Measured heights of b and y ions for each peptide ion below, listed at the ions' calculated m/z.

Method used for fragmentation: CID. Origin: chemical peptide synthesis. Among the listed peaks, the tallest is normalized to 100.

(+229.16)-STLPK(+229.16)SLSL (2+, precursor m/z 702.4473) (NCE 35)
317.202 → 11 (b1)
418.250 → 27 (b2)
419.250 → 4 (y4)
493.826 → 29 (y7++)
531.334 → 46 (b3)
536.842 → 36 (b6++)
593.384 → 95 (b7++)
628.387 → 16 (b4)
636.900 → 100 (b8++)
776.508 → 4 (y5)
873.561 → 99 (y6)
985.645 → 2 (b5)
986.645 → 19 (y7)
1072.677 → 1 (b6)
1087.692 → 18 (y8)

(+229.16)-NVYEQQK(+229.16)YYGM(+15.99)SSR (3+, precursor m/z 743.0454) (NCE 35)
262.151 → 2 (y2)
344.213 → 10 (b1)
349.183 → 2 (y3)
443.282 → 14 (b2)
553.240 → 4 (y5)
606.345 → 7 (b3)
618.816 → 3 (y8++)
674.885 → 49 (b7++)
682.845 → 4 (y9++)
716.303 → 100 (y6)
735.387 → 16 (b4)
746.874 → 2 (y10++)
756.417 → 29 (b8++)
811.396 → 3 (y11++)
837.948 → 17 (b9++)
863.446 → 7 (b5)
866.459 → 13 (b10++)
879.367 → 5 (y7)
892.927 → 16 (y12++)
939.977 → 4 (b11++)
942.462 → 20 (y13++)
983.493 → 5 (b12++)
991.505 → 7 (b6)
1027.009 → 16 (b13++)

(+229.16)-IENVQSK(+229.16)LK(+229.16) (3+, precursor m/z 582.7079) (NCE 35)
343.254 → 33 (b1)
376.276 → 67 (y1)
423.812 → 20 (y3++)
467.328 → 40 (y4++)
472.297 → 67 (b2)
489.360 → 47 (y2)
531.358 → 47 (y5++)
586.340 → 20 (b3)
629.382 → 73 (b7++)
637.913 → 93 (y7++)
685.408 → 80 (b4)
702.435 → 100 (y8++)
813.467 → 27 (b5)
900.499 → 7 (b6)
933.650 → 20 (y4)

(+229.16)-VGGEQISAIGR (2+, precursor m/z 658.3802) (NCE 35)
232.140 → 5 (y2)
329.239 → 34 (b1)
345.224 → 5 (y3)
386.260 → 17 (b2)
416.262 → 13 (y4)
437.243 → 1 (y8++)
443.282 → 9 (b3)
503.294 → 22 (y5)
572.324 → 48 (b4)
616.378 → 16 (y6)
700.383 → 41 (b5)
744.436 → 36 (y7)
813.467 → 28 (b6)
873.479 → 8 (y8)
900.499 → 29 (b7)
930.500 → 17 (y9)
971.536 → 44 (b8)
987.522 → 100 (y10)
1084.620 → 23 (b9)
1141.641 → 35 (b10)

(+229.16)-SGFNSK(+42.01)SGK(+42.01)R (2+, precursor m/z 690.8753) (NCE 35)
317.202 → 23 (b1)
345.224 → 5 (y2)
374.224 → 19 (b2)
402.246 → 17 (y3)
489.278 → 35 (y4)
490.256 → 2 (b7++)
521.292 → 34 (b3)
603.819 → 3 (b9++)
635.335 → 77 (b4)
659.383 → 42 (y5)
722.367 → 37 (b5)
746.416 → 51 (y6)
860.458 → 62 (y7)
892.473 → 100 (b6)
979.505 → 67 (b7)
1007.527 → 31 (y8)
1036.526 → 36 (b8)
1064.548 → 88 (y9)
1206.632 → 79 (b9)

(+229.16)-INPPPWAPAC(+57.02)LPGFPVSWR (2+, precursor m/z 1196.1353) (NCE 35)
343.254 → 4 (b1)
448.230 → 2 (y3)
457.297 → 44 (b2)
529.793 → 1 (y9++)
554.350 → 12 (b3)
644.352 → 18 (y5)
645.327 → 8 (y11++)
651.403 → 3 (b4)
693.853 → 1 (y12++)
729.372 → 2 (y13++)
791.420 → 3 (y6)
848.441 → 3 (y7)
870.938 → 9 (y15++)
919.464 → 65 (y16++)
934.535 → 14 (b6)
945.494 → 50 (y8)
967.990 → 100 (y17++)
1005.572 → 32 (b7)
1025.012 → 6 (y18++)
1058.578 → 8 (y9)
1102.625 → 1 (b8)
1173.662 → 5 (b9)
1218.609 → 6 (y10)
1289.646 → 3 (y11)
1333.693 → 4 (b10)
1386.699 → 87 (y12)
1446.776 → 12 (b11)
1457.736 → 21 (y13)
1643.815 → 3 (y14)
1740.868 → 17 (y15)
1747.919 → 7 (b14)
1837.921 → 19 (y16)
1934.973 → 38 (y17)

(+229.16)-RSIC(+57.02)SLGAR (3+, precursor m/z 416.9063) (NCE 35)
175.119 → 33 (y1)
193.639 → 10 (b1++)
237.155 → 12 (b2++)
246.156 → 5 (y2)
252.150 → 2 (y5++)
293.697 → 4 (b3++)
303.178 → 37 (y3)
332.166 → 6 (y6++)
373.713 → 15 (b4++)
388.708 → 13 (y7++)
432.224 → 2 (y8++)
473.303 → 12 (b2)
473.771 → 22 (b6++)
502.281 → 100 (b7++)
503.294 → 62 (y5)
537.800 → 84 (b8++)
586.387 → 5 (b3)
663.324 → 18 (y6)
746.418 → 1 (b4)
776.408 → 9 (y7)
863.440 → 3 (y8)
1003.556 → 1 (b7)